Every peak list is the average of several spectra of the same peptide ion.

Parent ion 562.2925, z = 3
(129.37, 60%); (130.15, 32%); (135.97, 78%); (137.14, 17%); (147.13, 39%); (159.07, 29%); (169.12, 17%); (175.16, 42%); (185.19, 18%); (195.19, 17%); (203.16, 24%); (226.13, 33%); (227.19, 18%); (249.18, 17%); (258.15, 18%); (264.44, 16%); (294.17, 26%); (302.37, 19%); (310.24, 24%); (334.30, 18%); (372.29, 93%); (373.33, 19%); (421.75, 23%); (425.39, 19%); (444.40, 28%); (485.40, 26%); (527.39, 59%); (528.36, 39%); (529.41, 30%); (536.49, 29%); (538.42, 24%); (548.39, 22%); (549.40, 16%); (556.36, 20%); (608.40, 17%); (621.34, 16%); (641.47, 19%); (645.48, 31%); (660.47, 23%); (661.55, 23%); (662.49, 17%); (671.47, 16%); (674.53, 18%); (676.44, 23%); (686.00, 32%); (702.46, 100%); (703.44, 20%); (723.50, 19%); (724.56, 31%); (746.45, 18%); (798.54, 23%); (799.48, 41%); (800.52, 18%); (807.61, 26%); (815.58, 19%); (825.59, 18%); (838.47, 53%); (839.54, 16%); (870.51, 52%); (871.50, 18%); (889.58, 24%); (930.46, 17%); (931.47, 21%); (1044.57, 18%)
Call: FWIHGTGALGC[+57.0215]LPQK (secure, 99%)
Elemental formula: C78H117N21O19S; Explained intensity: 34%; Cleavages seen: 9 of 14; Residues whose order the peaks leave open: F1-W2, I3-G5, T6-G7, P13-Q14
Marked peaks: 147.13 y1 | 372.29 y3 | 485.40 y4 | 645.48 y5 | 702.46 y6 | 815.58 y7 | 1044.57 y10 | 676.44 y13^2 | 334.30 b2 | 641.47 b5 | 799.48 b7 | 870.51 b8 | 798.54 y7-NH3 | 159.07 imm W | 373.33 y3+i | 703.44 y6+i | 800.52 b7+i | 871.50 b8+i

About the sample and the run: Sample: Zea mays. Acquired with HCD fragmentation. Fragment tolerance: 0.5 m/z.